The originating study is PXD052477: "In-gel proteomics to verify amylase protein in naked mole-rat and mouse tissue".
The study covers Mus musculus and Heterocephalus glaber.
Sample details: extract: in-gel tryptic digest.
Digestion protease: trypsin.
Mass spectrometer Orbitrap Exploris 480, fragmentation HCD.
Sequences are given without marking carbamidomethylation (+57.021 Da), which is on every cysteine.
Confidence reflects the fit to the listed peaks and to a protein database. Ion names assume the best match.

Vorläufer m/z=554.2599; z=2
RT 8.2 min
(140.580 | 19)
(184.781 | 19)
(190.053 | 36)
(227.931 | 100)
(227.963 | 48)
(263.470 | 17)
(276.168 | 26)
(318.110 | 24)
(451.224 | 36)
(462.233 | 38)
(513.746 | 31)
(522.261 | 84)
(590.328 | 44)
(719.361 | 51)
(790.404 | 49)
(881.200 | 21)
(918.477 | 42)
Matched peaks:
276.168  y2+
462.233  y4+
590.328  y5+
719.361  y6+
790.404  y7+
918.477  y8+
190.053  b1+
318.110  b2+
451.224  y8-NH3++
522.261  prec-CH4SO++
Likeliest peptide: (ac)-M(ox)QAEKGETR, probability 0.99
Calculated mass: 1106.5026 Da; Error: +2.4 ppm; Bond coverage: 6 of 8; Neutral mass: 1106.505 Da; Residues the ladder does not order: G6-E7, T8-R9